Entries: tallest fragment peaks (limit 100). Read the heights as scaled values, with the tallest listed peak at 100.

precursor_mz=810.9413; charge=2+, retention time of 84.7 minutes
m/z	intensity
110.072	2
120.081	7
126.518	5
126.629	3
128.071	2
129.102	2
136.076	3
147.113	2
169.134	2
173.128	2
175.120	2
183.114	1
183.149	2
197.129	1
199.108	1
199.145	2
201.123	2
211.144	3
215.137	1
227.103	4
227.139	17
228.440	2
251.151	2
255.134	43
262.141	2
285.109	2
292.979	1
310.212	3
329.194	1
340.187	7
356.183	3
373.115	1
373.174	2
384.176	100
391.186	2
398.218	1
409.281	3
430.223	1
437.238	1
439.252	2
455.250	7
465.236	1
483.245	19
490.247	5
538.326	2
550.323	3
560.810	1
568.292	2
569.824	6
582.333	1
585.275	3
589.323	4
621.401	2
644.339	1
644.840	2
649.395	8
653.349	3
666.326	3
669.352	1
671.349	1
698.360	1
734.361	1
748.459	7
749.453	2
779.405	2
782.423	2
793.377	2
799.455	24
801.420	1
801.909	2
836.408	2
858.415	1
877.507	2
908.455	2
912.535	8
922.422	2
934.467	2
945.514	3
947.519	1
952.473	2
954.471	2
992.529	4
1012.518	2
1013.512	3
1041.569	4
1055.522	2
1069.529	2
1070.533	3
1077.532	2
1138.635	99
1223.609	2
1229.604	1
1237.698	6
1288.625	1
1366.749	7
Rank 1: [+26.0157]-VEEVPELPLVVEDK
Posterior probability: 0.85
Modified residues: an acetaldehyde adduct on the N-terminus; Calculated mass: 1619.8658 Da; Error: +1.4 ppm; Intensity explained: 78%; Cleavages seen: 11 of 13; Precursor neutral mass: 1619.868 Da; Order not fixed by the main ion series: V1-E2, P8-L9
Annotation:
129.102: y_1-H2O
147.113: y_1
169.134: VP-CO internal
183.149: LP-CO internal
197.129: VP internal
199.108: PE-CO internal
199.145: VV internal
211.144: LP internal
227.103: PE internal
227.139: a_2
255.134: b_2
262.141: y_2
310.212: PLV internal
340.187: PEL internal
356.183: a_3
373.174: y_3-H2O
384.176: b_3
391.186: y_3
409.281: PLVV internal
437.238: PELP internal
439.252: VPEL internal
455.250: a_4
465.236: b_4-H2O
483.245: b_4
490.247: y_4
538.326: PLVVE internal
550.323: PELPL internal
560.810: y_10-H2O++
569.824: y_10++
589.323: y_5
649.395: PELPLV internal
653.349: PLVVED internal
782.423: y_7-NH3
799.455: y_7
912.535: y_8
1041.569: y_9
1138.635: y_10
1237.698: y_11
1366.749: y_12

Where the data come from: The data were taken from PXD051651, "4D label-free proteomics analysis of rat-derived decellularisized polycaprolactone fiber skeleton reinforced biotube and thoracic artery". The material is from Rattus norvegicus. Sample details: material: decellularized polycaprolactone fiber reinforced biotube. Proteolysis: trypsin. MS/MS on Orbitrap Fusion, fragmentation by HCD.